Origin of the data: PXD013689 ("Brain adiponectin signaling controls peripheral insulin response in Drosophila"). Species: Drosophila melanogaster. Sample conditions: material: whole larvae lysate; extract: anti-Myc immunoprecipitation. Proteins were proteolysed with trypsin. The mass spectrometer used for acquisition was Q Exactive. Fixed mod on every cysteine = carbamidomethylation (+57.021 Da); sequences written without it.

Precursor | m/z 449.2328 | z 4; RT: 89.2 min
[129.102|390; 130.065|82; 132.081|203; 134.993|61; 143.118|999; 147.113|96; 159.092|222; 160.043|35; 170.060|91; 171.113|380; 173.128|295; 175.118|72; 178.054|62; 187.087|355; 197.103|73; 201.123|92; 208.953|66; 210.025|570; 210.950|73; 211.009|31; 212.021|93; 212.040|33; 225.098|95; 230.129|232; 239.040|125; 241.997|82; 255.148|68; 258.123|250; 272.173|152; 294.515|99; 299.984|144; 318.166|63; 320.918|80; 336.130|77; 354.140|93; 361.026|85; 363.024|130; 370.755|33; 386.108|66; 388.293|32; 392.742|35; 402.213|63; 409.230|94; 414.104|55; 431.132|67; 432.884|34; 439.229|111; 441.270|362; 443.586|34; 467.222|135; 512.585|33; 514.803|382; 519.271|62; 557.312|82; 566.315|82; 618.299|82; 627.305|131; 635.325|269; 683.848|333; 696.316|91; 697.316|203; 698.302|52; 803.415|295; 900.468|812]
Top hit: AVAWLESHPPAPEHPR [99%]
Modified residues: none; Molecular formula: C82H120N24O22; Mass error: +0.7 ppm; Neutral mass: 1792.902 Da; Stretches of unproven order: A1-V2, A3-W4, E6-S7, P10-A11, P12-E13
Matched peaks:
[129.102|390 (unassigned); 130.065|82 (unassigned); 132.081|203 (unassigned); 134.993|61 (unassigned); 143.118|999 (a2); 147.113|96 (unassigned); 159.092|222 (imm. W); 160.043|35 (unassigned); 170.060|91 (unassigned); 171.113|380 (b2); 173.128|295 (unassigned); 175.118|72 (y1); 178.054|62 (unassigned); 187.087|355 (unassigned); 197.103|73 (internal SH-CO); 201.123|92 (unassigned); 208.953|66 (unassigned); 210.025|570 (unassigned); 210.950|73 (unassigned); 211.009|31 (unassigned); 212.021|93 (unassigned); 212.040|33 (unassigned); 225.098|95 (internal SH); 230.129|232 (internal AW-CO); 239.040|125 (unassigned); 241.997|82 (unassigned); 255.148|68 (y2-NH3); 258.123|250 (internal AW); 272.173|152 (y2); 294.515|99 (unassigned); 299.984|144 (unassigned); 318.166|63 (y5++); 320.918|80 (unassigned); 336.130|77 (internal ESH-H2O); 354.140|93 (internal ESH); 361.026|85 (unassigned); 363.024|130 (unassigned); 370.755|33 (unassigned); 386.108|66 (unassigned); 388.293|32 (unassigned); 392.742|35 (unassigned); 402.213|63 (y7++); 409.230|94 (y3); 414.104|55 (unassigned); 431.132|67 (unassigned); 432.884|34 (unassigned); 439.229|111 (unassigned); 441.270|362 (unassigned); 443.586|34 (unassigned); 467.222|135 (internal LESH); 512.585|33 (unassigned); 514.803|382 (unassigned); 519.271|62 (y9++); 557.312|82 (unassigned); 566.315|82 (unassigned); 618.299|82 (y5-NH3); 627.305|131 (y11++); 635.325|269 (y5); 683.848|333 (y12++); 696.316|91 (unassigned); 697.316|203 (unassigned); 698.302|52 (unassigned); 803.415|295 (y7); 900.468|812 (y8)]